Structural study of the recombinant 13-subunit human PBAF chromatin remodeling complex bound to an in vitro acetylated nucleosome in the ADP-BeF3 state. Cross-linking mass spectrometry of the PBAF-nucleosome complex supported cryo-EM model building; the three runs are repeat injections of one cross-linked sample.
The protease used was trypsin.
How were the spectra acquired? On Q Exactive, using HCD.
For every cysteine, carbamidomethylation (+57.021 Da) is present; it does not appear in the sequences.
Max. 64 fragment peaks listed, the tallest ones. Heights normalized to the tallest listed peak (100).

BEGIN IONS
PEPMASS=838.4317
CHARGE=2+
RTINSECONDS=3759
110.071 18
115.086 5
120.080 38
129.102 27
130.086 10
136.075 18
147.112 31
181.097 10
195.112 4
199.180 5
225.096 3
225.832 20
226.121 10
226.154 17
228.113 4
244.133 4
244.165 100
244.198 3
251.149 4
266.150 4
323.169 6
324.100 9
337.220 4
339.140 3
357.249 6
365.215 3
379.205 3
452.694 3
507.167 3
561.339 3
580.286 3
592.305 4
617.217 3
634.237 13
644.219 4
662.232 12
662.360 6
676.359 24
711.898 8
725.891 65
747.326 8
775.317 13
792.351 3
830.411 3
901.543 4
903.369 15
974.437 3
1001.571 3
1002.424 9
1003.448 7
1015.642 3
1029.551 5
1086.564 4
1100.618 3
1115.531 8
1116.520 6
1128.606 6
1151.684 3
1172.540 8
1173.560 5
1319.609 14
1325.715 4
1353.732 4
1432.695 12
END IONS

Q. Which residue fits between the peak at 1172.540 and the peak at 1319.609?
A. The gap comes to 147.069. The residue that fits is phenylalanine (F), residue mass 147.068.

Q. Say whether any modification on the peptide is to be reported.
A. No, none.

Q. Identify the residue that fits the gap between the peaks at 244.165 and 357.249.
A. The gap equals 113.084 and corresponds to leucine or isoleucine (L/I), which has a residue mass of 113.084.

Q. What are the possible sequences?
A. YCNSHLQVLGFIPK
Confidence in the match: 0.99

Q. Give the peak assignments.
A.
110.071: Imm-H
120.080: Imm-F
129.102: y1-H2O
130.086: y1-NH3
136.075: Imm-Y
147.112: y1
225.096: SH internal
226.154: y2-H2O
244.165: y2
251.149: HL internal
324.100: b2
339.140: NSH internal
357.249: y3
379.205: HLQ internal
507.167: b4-H2O
561.339: y5
634.237: a5
644.219: b5-H2O
662.232: b5
747.326: a6
775.317: b6
901.543: y8
903.369: b7
1115.531: b9
1151.684: y10
1172.540: b10
1319.609: b11
1432.695: b12

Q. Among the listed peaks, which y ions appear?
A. y1, y2, y3, y5, y8 and y10.